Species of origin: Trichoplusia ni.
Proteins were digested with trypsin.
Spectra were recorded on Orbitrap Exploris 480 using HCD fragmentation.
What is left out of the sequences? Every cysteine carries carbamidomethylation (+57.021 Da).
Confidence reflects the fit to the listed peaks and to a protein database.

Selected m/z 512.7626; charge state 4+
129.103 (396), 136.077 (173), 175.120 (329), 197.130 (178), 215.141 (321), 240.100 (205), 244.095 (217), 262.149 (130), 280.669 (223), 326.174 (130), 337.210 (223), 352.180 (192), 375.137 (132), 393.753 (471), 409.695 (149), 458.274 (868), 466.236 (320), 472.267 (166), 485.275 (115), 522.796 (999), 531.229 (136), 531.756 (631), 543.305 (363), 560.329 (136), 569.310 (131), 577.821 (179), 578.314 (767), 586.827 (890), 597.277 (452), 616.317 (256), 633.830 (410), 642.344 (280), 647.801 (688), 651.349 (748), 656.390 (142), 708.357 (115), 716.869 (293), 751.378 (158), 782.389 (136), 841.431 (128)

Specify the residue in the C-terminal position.
R, that is, arginine.

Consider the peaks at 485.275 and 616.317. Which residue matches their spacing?
The two peaks differ by 131.042; this matches methionine (M), residue mass 131.040.

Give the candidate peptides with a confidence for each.
* LKDQMMEQEELIAGTRR (prob. 99%)

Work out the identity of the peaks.
y1 = 175.120, int DQ = 244.095, y5 2+ = 280.669, y6 2+ = 337.210, int DQM = 375.137, y7 2+ = 393.753, y8 2+ = 458.274, y4-NH3 = 472.267, b4 = 485.275, y9 2+ = 522.796, y5-NH3 = 543.305, y5 = 560.329, y10-H2O 2+ = 577.821, y10-NH3 2+ = 578.314, y10 2+ = 586.827, b5 = 616.317, y11-H2O 2+ = 642.344, y11 2+ = 651.349, y6-NH3 = 656.390, y12-NH3 2+ = 708.357, y12 2+ = 716.869, y13 2+ = 782.389

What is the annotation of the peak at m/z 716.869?
The peak at m/z 716.869 is assigned to y12 2+, which represents the last 12 residues (MEQEELIAGTRR), charge 2+.